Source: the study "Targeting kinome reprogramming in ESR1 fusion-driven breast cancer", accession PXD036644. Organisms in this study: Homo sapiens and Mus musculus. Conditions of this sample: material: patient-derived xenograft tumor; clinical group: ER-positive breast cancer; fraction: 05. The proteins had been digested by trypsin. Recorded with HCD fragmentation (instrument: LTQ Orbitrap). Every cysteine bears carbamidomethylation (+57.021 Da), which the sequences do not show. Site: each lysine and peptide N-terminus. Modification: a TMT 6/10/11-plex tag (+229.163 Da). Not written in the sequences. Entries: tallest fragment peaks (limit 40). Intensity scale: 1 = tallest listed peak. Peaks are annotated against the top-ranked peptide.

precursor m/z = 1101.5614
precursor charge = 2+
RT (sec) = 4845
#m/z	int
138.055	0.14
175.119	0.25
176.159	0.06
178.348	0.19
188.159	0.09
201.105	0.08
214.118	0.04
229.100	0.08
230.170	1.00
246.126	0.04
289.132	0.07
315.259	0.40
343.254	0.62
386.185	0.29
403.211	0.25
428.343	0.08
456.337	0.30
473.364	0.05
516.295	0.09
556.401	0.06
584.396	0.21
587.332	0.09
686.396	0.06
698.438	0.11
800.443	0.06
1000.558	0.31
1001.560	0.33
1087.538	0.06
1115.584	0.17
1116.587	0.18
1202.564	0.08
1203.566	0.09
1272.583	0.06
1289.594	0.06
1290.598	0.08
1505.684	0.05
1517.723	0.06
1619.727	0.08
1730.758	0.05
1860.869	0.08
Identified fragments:
175.119  y1
201.105  internal PM-CO
214.118  internal NV
229.100  internal PM
230.170  cleaved tag
289.132  y2-NH3
315.259  a1
343.254  b1
386.185  y3-NH3
403.211  y3
428.343  a2
456.337  b2
516.295  y4
556.401  a3
584.396  b3
587.332  y5
686.396  y6
698.438  b4
800.443  y7
1000.558  y9
1001.560  y9 iso1
1087.538  b7
1115.584  y10
1116.587  y10 iso1
1202.564  b8
1203.566  b8 iso1
1289.594  b9
1290.598  b9 iso1
Best candidate: LLQNCNDDSLNVALPMR, probability 99%
Molecular formula: C89[13C]4H157N26[15N]O30S2
Calculated monoisotopic mass: 2201.1136 Da
Mass error: -2.4 ppm
Intensity explained: 85%
Bonds covered: 13 of 16
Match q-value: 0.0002
Protein: Ubiquitin-protein ligase E3C (UBE3C, Q15386)
Protein positions: 154-170
Protein's organism: Homo sapiens
Neutral mass: 2201.108 Da